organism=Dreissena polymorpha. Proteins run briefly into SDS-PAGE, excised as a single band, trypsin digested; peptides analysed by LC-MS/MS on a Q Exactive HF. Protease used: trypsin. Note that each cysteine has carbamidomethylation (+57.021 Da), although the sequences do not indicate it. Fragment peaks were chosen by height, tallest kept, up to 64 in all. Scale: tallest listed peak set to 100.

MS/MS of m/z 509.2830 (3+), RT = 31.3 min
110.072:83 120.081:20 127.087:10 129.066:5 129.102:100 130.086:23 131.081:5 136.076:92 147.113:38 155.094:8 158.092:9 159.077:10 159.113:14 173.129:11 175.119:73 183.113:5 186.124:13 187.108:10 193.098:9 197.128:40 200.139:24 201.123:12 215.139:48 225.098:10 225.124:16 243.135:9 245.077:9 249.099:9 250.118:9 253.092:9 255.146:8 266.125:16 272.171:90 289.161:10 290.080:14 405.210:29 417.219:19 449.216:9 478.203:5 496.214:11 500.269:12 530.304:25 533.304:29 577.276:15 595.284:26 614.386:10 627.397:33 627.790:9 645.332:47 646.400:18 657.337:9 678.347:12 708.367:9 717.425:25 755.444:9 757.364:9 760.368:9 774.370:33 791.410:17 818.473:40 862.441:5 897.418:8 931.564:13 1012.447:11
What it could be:
1. HQETVITALKTER, probability 99%
Modified residues: none
Formula: C65H112N20O22
Error: +0.8 ppm
Intensity explained: 30%
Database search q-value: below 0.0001
Protein match: AP-2 complex subunit alpha (DPMN_008037, A0A9D4MXL7)
Position in protein: 368-380
Organism: Dreissena polymorpha
Residues the ladder does not order: H1-Q2, E3-T4, A8-L9, T11-E12
Identified fragments:
110.072 83 imm(H)
120.081 20 ?
127.087 10 ?
129.066 5 ?
129.102 100 ?
130.086 23 ?
131.081 5 ?
136.076 92 ?
147.113 38 ?
155.094 8 ?
158.092 9 y1-NH3
159.077 10 ?
159.113 14 ?
173.129 11 ?
175.119 73 y1
183.113 5 ?
186.124 13 ?
187.108 10 ?
193.098 9 ?
197.128 40 ?
200.139 24 ?
201.123 12 ?
215.139 48 ?
225.098 10 ?
225.124 16 ?
243.135 9 ?
245.077 9 ?
249.099 9 b2-NH3
250.118 9 ?
253.092 9 ?
255.146 8 ?
266.125 16 b2
272.171 90 ?
289.161 10 ?
290.080 14 ?
405.210 29 y3
417.219 19 ?
449.216 9 ?
478.203 5 b4-H2O
496.214 11 b4
500.269 12 ?
530.304 25 ?
533.304 29 y4
577.276 15 b5-H2O
595.284 26 b5
614.386 10 ?
627.397 33 ?
627.790 9 ?
645.332 47 ?
646.400 18 ?
657.337 9 ?
678.347 12 ?
708.367 9 b6
717.425 25 y6
755.444 9 ?
757.364 9 ?
760.368 9 ?
774.370 33 ?
791.410 17 b7-H2O
818.473 40 y7
862.441 5 b8-H2O
897.418 8 ?
931.564 13 y8
1012.447 11 ?